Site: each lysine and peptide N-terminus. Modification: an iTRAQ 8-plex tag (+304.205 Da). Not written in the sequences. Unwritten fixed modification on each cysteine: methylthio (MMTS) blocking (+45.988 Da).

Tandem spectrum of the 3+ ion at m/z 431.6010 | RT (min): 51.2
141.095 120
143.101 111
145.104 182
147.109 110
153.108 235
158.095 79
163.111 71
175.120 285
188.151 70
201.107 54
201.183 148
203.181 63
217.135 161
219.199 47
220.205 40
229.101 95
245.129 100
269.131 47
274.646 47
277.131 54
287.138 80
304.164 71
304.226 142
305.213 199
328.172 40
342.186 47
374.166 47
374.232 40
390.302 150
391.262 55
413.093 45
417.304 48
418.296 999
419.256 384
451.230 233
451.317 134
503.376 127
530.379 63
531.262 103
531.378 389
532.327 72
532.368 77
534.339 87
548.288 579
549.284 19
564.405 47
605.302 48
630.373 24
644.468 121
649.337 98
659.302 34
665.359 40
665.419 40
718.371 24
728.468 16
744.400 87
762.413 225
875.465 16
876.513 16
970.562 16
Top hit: LILTPFER
Match confidence: 99%
PTMs: only the fixed ones; Calculated mass: 1291.7807 Da; Share of listed intensity explained: 57%; Protein match: Large subunit GTPase 1 homolog (LSG1, Q9H089); Location: 152-159; Species: Homo sapiens; Precursor neutral mass: 1291.781 Da
What each peak is:
141.095 120 unknown
143.101 111 unknown
145.104 182 unknown
147.109 110 unknown
153.108 235 unknown
158.095 79 y1-NH3
163.111 71 unknown
175.120 285 y1
188.151 70 unknown
201.107 54 unknown
201.183 148 unknown
203.181 63 unknown
217.135 161 int PF-CO
219.199 47 unknown
220.205 40 unknown
229.101 95 unknown
245.129 100 int PF
269.131 47 unknown
274.646 47 y4^2
277.131 54 unknown
287.138 80 y2-NH3
304.164 71 y2
304.226 142 unknown
305.213 199 intact tag
328.172 40 unknown
342.186 47 unknown
374.166 47 unknown
374.232 40 unknown
390.302 150 a1
391.262 55 unknown
413.093 45 unknown
417.304 48 unknown
418.296 999 b1
419.256 384 unknown
451.230 233 y3
451.317 134 unknown
503.376 127 a2
530.379 63 unknown
531.262 103 y4-NH3
531.378 389 b2
532.327 72 unknown
532.368 77 unknown
534.339 87 unknown
548.288 579 y4
549.284 19 unknown
564.405 47 unknown
605.302 48 unknown
630.373 24 unknown
644.468 121 b3
649.337 98 y5
659.302 34 unknown
665.359 40 unknown
665.419 40 unknown
718.371 24 unknown
728.468 16 unknown
744.400 87 y6-H2O
762.413 225 y6
875.465 16 unknown
876.513 16 unknown
970.562 16 unknown

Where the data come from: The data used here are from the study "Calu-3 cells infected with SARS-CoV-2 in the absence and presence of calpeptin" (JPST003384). Material from Homo sapiens was analysed. The sample: strain: Calu-3; material: cells. Protease: trypsin. The instrument was TripleTOF 5600.